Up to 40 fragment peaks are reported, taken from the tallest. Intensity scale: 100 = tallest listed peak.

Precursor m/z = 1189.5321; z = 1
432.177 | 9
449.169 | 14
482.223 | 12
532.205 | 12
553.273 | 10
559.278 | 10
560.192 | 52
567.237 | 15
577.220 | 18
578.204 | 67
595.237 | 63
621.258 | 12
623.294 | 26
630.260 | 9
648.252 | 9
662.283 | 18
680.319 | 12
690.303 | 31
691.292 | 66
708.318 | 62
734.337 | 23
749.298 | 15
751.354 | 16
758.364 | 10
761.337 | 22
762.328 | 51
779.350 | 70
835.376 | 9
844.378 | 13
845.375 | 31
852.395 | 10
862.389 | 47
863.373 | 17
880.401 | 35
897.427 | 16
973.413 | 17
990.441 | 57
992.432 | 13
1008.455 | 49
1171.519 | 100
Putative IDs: {"QESSYIATQY": "99%"}
Calculated monoisotopic mass: 1188.5299 Da | Mass error: -4.3 ppm | Observed mass: 1188.525 Da | Residues the ladder does not order: Q1-S3
Assigned peaks: 1171.52 -> precursor-H2O+, 779.35 -> b7+, 578.20 -> b5-NH3+, 691.29 -> b6-NH3+, 595.24 -> b5+, 708.32 -> b6+, 990.44 -> b9-H2O+, 762.33 -> b7-NH3+, 1008.46 -> b9+, 862.39 -> b8-H2O+, 880.40 -> b8+, 845.38 -> y7+, 690.30 -> b6-H2O+, 761.34 -> b7-H2O+, 577.22 -> b5-H2O+, 863.37 -> b8-NH3+, 751.35 -> a7+, 567.24 -> a5+, 482.22 -> y4+, 680.32 -> a6+, 852.40 -> a8+, 758.36 -> y6+, 432.18 -> b4+

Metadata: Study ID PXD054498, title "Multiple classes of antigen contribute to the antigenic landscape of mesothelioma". The sample analysed here came from Homo sapiens. The sample: material: pleural effusion cells; clinical group: epithelioid malignant pleural mesothelioma; extract: HLA class I peptides (W6/32 immunoprecipitation). The peptides were analyzed without enzymatic digestion. Which instrument? Bruker Daltonics timsTOF series.